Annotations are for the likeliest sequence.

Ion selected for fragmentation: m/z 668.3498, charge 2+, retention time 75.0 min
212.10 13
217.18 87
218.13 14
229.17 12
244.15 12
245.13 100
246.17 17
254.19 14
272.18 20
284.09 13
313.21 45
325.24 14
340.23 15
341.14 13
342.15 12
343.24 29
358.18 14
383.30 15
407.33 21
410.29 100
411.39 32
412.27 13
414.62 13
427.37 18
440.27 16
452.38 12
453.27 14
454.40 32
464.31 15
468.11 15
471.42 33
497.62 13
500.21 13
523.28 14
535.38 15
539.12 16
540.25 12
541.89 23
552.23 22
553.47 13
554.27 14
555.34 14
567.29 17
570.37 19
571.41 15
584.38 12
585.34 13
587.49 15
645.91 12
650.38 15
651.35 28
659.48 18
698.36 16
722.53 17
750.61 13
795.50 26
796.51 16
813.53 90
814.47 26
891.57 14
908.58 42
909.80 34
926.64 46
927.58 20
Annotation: 313.21 (y2 +FF), 410.29 (y3 +P), 523.28 (y4 +L), 272.18 (b3 +LGT), 343.24 (b4 +A), 471.42 (b5 +Q), 570.37 (b6 +V), 698.36 (b7 +Q), 813.53 (b8 +D), 926.64 (b9 +L), 254.19 (b3-18), 325.24 (b4-18), 453.27 (b5-18), 795.50 (b8-18), 908.58 (b9-18), 244.15 (a3), 659.48 (p-18^2), 411.39 (y3 isotope), 796.51 (b8-18 isotope), 814.47 (b8 isotope), 927.58 (b9 isotope)
Rank 1: LGTAQVQDLPFF
ID confidence: 99%
PTMs: none | Elemental formula: C63H94N14O18 | Mass error: -1.5 ppm | Matched intensity: 44% | Cleavages seen: 8 of 11 | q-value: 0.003 | Neutral mass: 1334.685 Da | Termini: one end was not made by the enzyme | Order taken from the database: L1-T3

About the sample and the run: Sampled organism(s): Arabidopsis thaliana. The sample: genotype: DCS4 overexpression (Flag tag); treatment: immunoprecipitation bait DCS4 (Flag tag). Peptides were produced with trypsin as the protease. The measurements used Orbitrap Fusion as the mass spectrometer and HCD for fragmentation. Expect fragment mass errors of up to 0.5 m/z.